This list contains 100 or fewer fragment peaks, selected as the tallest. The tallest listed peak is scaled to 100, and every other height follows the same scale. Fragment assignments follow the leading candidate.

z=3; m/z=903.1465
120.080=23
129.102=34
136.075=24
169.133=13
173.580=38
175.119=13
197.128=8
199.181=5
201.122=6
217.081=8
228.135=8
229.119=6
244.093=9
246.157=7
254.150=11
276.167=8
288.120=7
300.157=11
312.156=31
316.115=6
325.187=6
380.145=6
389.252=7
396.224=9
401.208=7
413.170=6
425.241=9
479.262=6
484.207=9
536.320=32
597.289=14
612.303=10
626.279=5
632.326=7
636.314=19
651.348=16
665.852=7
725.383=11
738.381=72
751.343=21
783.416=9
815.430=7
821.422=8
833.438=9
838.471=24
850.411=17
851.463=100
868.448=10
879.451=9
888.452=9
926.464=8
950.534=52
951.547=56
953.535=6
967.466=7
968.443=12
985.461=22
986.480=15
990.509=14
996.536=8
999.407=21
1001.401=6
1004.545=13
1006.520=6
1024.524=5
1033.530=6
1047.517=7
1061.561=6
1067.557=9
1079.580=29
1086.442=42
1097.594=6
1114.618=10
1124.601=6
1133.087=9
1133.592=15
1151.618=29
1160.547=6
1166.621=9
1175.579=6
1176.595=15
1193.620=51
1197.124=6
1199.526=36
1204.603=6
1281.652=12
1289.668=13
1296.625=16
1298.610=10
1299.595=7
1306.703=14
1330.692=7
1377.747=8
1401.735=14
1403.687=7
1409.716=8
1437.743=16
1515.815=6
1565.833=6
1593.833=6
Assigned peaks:
y1 +R: 175.119
y2 +T: 276.167
y3 +I: 389.252
y4 +F: 536.320
y5 +D: 651.348
y6 +S: 738.381
y7 +I: 851.463
y8 +V: 950.534
y9 +E: 1079.580
y10 +N: 1193.620
y11 +L: 1306.703
y12 +A: 1377.747
y18²⁺: 1006.520
b8: 838.471
b9 +L: 951.547
b10 +Y: 1114.618
b12 +TD: 1330.692
b12²⁺: 665.852
b13 +A: 1401.735
b16²⁺ +LNE: 879.451
y9-H2O: 1061.561
y10-NH3: 1176.595
y11-NH3: 1289.668
b3-H2O²⁺: 169.133
b10-NH3: 1097.594
a2: 199.181
int. IS: 201.122
int. TD: 217.081
int. LN: 228.135
int. EV: 229.119
int. NE: 244.093
int. TDA: 288.120
int. DAL: 300.157
int. DEA: 316.115
int. YTD: 380.145
int. PDEA: 413.170
int. PDEAA: 484.207
int. PDEAAL: 597.289
immonium F: 120.080
immonium Y: 136.075
Leading candidate: LLKPDEAALYTDALNEVISDFITR
Certainty: 99%
Mods: none
Chemical formula: C122H195N29O40
Matched intensity: 50%
Bonds covered: 16 of 23
Residues the ladder does not order: L1-E6, T11-D12

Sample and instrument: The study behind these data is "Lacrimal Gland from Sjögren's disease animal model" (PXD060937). This sample is of Mus musculus origin. Lacrimal glands lysed in 8 M urea buffer, sonicated; 200 µg protein digested with trypsin/Lys-C on S-Trap; nanoLC (C18, 120 min gradient) on Orbitrap Fusion, DDA top-20 HCD, label-free quantitation. Sample details: material: lacrimal gland; strain: BALB/c; health: healthy control; time: 38 weeks of age; extract: urea lysate, S-Trap tryptic digest. Digest: trypsin. Note that the data were acquired on Orbitrap Fusion ETD with HCD fragmentation.